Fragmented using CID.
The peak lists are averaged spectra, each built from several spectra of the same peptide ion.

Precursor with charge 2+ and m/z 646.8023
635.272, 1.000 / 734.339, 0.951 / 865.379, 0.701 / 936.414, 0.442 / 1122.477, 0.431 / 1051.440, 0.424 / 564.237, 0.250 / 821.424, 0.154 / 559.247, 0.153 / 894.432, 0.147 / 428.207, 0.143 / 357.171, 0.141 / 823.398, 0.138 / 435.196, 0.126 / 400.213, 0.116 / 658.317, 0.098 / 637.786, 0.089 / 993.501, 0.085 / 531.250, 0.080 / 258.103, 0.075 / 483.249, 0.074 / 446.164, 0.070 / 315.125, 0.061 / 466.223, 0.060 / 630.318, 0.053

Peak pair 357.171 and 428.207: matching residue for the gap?
The gap comes to 71.036. The residue that fits is alanine (A), residue mass 71.037.

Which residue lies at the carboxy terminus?
The residue is arginine (R).

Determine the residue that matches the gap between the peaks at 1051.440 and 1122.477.
The distance between the peaks is 71.037, which fits the residue mass of alanine (A), 71.037.

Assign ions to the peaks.
int. ADA (258.103); b4 (357.171); a5 (400.213); b5 (428.207); y3 (435.196); a6 (531.250); b6 (559.247); y4 (564.237); a7 (630.318); y5 (635.272); precursor-H2O(2+) (637.786); b7 (658.317); y6 (734.339); y7 (865.379); y8 (936.414); y9 (1051.440); y10 (1122.477)

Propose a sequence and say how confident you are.
GIADAMVAEMER
Probability: 0.99

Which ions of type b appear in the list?
b4, b5, b6 and b7.

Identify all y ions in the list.
y3, y4, y5, y6, y7, y8, y9 and y10.

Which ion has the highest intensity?
The signal at m/z 635.272 corresponds to y5, namely the last 5 residues (AEMER), charge 1+.